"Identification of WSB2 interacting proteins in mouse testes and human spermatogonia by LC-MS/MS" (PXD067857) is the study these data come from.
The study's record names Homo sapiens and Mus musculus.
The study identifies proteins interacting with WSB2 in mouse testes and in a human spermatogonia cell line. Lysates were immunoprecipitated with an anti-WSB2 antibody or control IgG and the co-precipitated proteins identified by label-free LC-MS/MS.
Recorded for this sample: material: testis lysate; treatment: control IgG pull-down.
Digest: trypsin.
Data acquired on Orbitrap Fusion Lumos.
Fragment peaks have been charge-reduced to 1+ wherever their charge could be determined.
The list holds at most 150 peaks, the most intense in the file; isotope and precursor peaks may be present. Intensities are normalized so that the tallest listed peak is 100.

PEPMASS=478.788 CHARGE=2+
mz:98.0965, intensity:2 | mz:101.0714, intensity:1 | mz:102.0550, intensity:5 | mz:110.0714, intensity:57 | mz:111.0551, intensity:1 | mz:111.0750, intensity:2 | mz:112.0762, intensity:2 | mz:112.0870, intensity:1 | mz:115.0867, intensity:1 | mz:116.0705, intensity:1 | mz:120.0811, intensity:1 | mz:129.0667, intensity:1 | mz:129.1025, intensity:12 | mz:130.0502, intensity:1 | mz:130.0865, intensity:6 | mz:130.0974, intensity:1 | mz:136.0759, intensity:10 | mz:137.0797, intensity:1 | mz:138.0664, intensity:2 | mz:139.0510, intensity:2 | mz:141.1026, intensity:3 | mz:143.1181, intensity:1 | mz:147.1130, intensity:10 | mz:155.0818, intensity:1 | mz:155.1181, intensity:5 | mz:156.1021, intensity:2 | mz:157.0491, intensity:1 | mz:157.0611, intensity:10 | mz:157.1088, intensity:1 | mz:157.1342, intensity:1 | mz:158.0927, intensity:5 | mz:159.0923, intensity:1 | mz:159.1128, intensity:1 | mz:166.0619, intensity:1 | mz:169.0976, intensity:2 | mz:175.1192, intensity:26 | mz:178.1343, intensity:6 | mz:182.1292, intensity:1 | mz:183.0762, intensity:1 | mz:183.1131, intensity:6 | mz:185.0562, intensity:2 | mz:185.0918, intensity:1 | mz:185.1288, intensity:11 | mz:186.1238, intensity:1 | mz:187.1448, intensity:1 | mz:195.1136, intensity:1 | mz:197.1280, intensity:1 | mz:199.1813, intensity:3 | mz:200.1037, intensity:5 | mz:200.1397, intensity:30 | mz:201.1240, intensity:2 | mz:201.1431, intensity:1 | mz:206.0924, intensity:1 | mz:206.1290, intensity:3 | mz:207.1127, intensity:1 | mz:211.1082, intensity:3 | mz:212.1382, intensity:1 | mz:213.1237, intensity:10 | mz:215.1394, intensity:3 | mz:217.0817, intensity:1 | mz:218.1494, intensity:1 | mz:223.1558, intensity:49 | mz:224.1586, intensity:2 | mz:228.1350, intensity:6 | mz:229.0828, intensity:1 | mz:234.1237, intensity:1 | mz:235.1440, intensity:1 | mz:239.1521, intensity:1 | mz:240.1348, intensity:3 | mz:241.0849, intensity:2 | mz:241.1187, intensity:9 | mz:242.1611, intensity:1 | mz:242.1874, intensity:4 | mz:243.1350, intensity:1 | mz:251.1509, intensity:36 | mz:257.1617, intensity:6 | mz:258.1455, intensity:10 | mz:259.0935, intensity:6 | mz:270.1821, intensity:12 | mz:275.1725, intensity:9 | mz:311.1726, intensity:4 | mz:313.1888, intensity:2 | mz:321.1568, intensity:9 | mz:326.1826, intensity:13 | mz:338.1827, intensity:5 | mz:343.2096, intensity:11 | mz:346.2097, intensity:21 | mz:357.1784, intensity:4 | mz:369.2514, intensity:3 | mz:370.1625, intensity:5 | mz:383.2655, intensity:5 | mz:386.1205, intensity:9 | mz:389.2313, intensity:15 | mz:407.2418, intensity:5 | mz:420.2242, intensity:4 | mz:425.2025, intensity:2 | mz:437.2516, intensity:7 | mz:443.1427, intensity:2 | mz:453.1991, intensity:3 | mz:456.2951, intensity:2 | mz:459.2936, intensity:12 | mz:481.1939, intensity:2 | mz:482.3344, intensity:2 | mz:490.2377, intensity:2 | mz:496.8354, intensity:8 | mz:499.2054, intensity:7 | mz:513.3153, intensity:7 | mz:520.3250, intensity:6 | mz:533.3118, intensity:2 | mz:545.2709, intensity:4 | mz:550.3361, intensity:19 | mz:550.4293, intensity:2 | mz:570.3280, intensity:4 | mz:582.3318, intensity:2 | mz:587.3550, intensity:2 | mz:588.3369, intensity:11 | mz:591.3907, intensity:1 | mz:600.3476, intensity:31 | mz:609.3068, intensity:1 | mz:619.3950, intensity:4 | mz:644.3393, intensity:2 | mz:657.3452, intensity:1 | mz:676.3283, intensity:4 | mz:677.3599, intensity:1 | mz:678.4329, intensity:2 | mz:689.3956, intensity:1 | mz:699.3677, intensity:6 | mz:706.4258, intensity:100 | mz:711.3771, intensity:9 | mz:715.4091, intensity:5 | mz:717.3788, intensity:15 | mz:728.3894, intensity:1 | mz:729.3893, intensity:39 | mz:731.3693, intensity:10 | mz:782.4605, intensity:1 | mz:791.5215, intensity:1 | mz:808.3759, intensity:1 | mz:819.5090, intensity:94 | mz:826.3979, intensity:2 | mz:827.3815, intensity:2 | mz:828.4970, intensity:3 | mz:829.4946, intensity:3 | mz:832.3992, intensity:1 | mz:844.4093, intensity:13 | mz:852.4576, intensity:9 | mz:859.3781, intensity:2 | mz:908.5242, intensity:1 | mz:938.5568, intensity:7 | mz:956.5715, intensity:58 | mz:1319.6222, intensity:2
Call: HLK[Formyl]IVYR - 0.90
PTMs: formylation on K3 | Elemental formula: C45H73N13O10 | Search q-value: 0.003
Fragment matches:
- y5+, 706.43
- y6+, 819.51
- parent+, 956.57
- imm(H), 110.07
- a2+, 223.16
- b2+, 251.15
- y1+, 175.12
- y4+, 550.34
- b3-H2O+, 389.23
- int(LK[Formyl]), 270.18
- imm(Y), 136.08
- y2-NH3+, 321.16
- y3+, 437.25
- b4+, 520.33
- int(LK[Formyl]I), 383.27
- b3+, 407.24
- y1-NH3+, 158.09
- y2+, 338.18
- b5+, 619.40
- int(LK[Formyl]-CO), 242.19
- y3-NH3+, 420.22
- int(K[Formyl]IV), 369.25
- a2+ isotope, 224.16
- int(LK[Formyl]IV), 482.33
- imm(H) isotope, 111.08
- y4-NH3+, 533.31
- y5-NH3+, 689.40
- b6+, 782.46
- y1-H2O+, 157.11
- imm(Y) isotope, 137.08
- imm(R-NH3), 112.09